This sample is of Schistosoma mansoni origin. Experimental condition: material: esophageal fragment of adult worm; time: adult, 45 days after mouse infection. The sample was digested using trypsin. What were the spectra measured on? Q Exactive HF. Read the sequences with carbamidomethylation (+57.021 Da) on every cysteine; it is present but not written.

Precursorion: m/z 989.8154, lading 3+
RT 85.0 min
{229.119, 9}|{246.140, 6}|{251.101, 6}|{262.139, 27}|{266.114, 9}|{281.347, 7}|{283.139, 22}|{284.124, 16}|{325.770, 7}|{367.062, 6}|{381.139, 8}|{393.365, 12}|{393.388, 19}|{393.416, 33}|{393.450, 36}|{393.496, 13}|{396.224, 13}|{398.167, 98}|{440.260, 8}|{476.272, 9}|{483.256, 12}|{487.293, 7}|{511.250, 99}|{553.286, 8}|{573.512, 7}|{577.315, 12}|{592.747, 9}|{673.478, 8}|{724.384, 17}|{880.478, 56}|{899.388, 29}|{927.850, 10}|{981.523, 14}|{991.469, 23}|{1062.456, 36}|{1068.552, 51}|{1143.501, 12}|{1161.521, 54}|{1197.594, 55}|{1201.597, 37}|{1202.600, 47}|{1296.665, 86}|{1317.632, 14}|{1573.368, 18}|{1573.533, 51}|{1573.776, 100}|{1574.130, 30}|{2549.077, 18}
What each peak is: y2 262.139; y4 476.272; y5 577.315; y6 724.384; y8 880.478; y9 981.523; y10 1068.552; y11 1197.594; y12 1296.665; b3 284.124; b4 398.167; b5 511.250; b3-H2O 266.114; b4-NH3 381.139; a5 483.256; int. VE 229.119; int. PAN 283.139; int. PANI 396.224
Match: DPANIPWDKDGAEYVVESTGVFTTIDK
Certainty: 90%
Elemental formula: C133H199N31O46 | Monoisotopic mass: 2966.4185 Da | Precursor mass error: +2.0 ppm | Backbone bonds with an ion: 12 of 26 | Measured neutral mass: 2966.424 Da